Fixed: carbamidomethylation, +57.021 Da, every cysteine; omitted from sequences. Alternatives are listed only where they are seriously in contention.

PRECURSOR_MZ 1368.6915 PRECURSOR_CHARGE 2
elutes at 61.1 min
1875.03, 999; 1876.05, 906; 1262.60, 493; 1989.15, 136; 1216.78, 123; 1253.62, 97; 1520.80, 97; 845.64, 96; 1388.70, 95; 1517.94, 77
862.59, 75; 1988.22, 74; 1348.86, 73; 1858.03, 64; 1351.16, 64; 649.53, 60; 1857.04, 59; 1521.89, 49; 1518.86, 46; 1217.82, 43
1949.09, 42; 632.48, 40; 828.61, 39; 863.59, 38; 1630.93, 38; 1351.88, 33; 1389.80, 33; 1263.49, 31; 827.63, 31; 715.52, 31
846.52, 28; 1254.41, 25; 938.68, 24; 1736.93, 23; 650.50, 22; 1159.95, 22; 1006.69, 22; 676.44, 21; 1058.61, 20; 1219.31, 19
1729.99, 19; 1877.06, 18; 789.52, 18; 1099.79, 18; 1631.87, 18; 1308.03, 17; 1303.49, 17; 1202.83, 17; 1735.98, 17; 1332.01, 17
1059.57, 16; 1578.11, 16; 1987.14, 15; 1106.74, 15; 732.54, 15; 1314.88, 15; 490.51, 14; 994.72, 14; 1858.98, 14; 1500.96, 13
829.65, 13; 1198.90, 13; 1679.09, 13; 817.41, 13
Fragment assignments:
y6 676.44
y7 +I 789.52
y10 +GPD 1058.61
y11 +T 1159.95
y12 +G 1216.78
y14 +GD 1388.70
y15 +E 1517.94
y16 +I 1630.93
y18 +PF 1875.03
y19 +I 1988.22
y24^2+ 1262.60
b8 862.59
b12 1348.86
b14 +GD 1520.80
b17 +GTG 1735.98
y18-H2O 1857.04
b8-NH3 845.64
y24-H2O^2+ or y24-NH3^2+ 1253.62
b8-NH3 iso1 846.52
b8 iso1 863.59
y10 iso1 1059.57
y12 iso1 1217.82
y14 iso1 1389.80
y15 iso1 1518.86
b14 iso1 1521.89
y16 iso1 1631.87
y18 iso1 1876.05
Top hit: NVPNNPIIPFIEGDGTGPDIWNAASK
Assignment confidence: 0.99
Elemental formula: C123H186N32O39 | Theoretical neutral mass: 2735.3555 Da | Precursor mass error: +4.7 ppm | Intensity explained: 78% | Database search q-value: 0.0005 | Protein match: Isocitrate dehydrogenase [NADP] (icd, P39126) | Location: 15-40 | Organism: Bacillus subtilis

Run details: The sample analysed here came from Bacillus subtilis subsp. subtilis str. 168. The sample: strain: 168 trp+; material: cells (intracellular proteins); extract: Lys-C digest; method: LTQ Orbitrap Elite, CID. Fragmentation was done with CID. MS2 resolution: low (0.5 m/z tolerance).